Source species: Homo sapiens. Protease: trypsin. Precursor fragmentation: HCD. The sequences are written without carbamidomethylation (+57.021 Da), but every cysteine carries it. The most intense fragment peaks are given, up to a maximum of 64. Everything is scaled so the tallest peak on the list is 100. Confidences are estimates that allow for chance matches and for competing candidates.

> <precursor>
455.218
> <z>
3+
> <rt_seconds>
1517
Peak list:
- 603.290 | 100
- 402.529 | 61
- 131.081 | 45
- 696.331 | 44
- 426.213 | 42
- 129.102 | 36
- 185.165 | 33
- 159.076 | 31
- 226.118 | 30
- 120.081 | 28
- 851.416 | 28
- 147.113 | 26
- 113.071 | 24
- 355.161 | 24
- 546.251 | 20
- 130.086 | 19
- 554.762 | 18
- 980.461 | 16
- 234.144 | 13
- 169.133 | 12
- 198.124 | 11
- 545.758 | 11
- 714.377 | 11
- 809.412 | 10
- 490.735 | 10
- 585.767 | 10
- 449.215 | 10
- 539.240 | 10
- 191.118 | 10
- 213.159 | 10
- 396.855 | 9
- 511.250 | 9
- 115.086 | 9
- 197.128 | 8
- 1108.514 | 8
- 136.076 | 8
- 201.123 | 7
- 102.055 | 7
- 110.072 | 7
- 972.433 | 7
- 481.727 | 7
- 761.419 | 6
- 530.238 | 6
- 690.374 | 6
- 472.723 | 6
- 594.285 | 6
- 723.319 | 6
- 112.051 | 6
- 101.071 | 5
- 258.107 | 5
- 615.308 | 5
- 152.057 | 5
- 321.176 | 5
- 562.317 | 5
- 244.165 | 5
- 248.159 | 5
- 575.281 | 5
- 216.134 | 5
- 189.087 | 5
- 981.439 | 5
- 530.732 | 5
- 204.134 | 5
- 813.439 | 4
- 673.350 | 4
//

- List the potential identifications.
  #1 GTPQEPRCGFSK: 0.99

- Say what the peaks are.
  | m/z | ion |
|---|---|
| 147.11 | y1 |
| 234.14 | y2 |
| 851.42 | y7 |
| 426.21 | y7^2 |
| 980.46 | y8 |
| 490.74 | y8^2 |
| 1108.51 | y9 |
| 554.76 | y9^2 |
| 603.29 | y10^2 |
| 402.53 | y10^3 |
| 159.08 | b2 |
| 129.10 | y1-H2O |
| 130.09 | y1-NH3 |
| 216.13 | y2-H2O |
| 481.73 | y8-H2O^2 |
| 545.76 | y9-H2O^2 |
| 546.25 | y9-NH3^2 |
| 594.29 | y10-H2O^2 |
| 131.08 | a2 |
| 449.22 | p-H2O^3 |
| 198.12 | PQ-CO internal |
| 226.12 | PQ internal |
| 258.11 | QE internal |
| 355.16 | PQE internal |
| 101.07 | imm. Q |
| 102.06 | imm. E |
| 120.08 | imm. F |